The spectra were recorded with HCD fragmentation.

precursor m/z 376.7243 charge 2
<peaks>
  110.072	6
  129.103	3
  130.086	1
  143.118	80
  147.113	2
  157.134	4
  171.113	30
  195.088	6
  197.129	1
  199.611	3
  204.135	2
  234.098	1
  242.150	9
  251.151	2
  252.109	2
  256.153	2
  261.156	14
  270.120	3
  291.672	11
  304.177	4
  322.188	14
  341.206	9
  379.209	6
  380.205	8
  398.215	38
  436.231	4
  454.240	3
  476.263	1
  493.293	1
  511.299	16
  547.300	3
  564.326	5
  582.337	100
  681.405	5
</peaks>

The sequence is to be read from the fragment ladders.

The uncharged mass of the precursor at m/z 376.7243 (2+) is 751.434 Da.

y series, read from the C-terminus, starting from water plus a proton (19.018):
y1 147.113: +128.095 = K
y2 204.135: +57.022 = G
y3 261.156: +57.021 = G
y4 398.215: +137.059 = H
y5 511.299: +113.084 = L/I
y6 582.337: +71.038 = A
y7 681.405: +99.068 = V
The last y ion falls 71.04 short of MH+, which corresponds to A

b ladder (N-terminus first), start = proton (1.007):
b2 171.113: +170.106 = a gap (could be A + V, or G + L/I, in either order)
b3 242.150: +71.037 = A

It matches AVAIHGGK, which is 751.434 Da by calculation. The steps do not tell L from I, so the letters chosen there are not shown by the ladders.

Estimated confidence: 0.99
Fragment annotation: 147.113 [y1] | 204.135 [y2] | 261.156 [y3] | 398.215 [y4] | 199.611 [y4^2] | 511.299 [y5] | 256.153 [y5^2] | 582.337 [y6] | 291.672 [y6^2] | 681.405 [y7] | 341.206 [y7^2] | 171.113 [b2] | 242.150 [b3] | 129.103 [y1-H2O] | 130.086 [y1-NH3] | 380.205 [y4-H2O] | 143.118 [a2] | 195.088 [internal HG] | 251.151 [internal IH] | 252.109 [internal HGG] | 322.188 [internal AIH] | 379.209 [internal AIHG] | 110.072 [H immonium]